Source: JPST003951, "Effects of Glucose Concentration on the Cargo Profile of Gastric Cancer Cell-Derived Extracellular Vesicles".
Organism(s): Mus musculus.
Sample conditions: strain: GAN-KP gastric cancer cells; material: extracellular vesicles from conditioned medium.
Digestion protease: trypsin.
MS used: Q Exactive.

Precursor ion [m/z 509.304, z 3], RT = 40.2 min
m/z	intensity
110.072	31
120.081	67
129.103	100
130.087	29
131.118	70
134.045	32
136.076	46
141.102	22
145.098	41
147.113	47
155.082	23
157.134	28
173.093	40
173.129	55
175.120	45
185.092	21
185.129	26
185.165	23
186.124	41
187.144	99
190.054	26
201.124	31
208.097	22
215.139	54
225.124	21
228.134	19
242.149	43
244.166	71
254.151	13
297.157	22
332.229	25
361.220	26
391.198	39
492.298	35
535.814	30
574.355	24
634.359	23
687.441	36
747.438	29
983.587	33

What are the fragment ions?
y1 +K 147.113, y3 +GK 332.229, y5 +LE 574.355, y6 +L 687.441, y9 +PAQ 983.587, y9^2+ 492.298, y10^2+ +S 535.814, b2 +LQ 242.149, y1-H2O 129.103, y1-NH3 130.087, b2-NH3 225.124, internal-PAQ 297.157

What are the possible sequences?
LQTLSPAQLLEGKK
Match confidence: 99%

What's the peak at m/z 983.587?
Peak at m/z 983.587, assigned y9: the last 9 residues (PAQLLEGKK), charge 1+.

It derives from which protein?
V-set and immunoglobulin domain-containing protein 10 (Vsig10, D3YX43), residues 292 to 305.

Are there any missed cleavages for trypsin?
1: after K13.

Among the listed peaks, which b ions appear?
b2.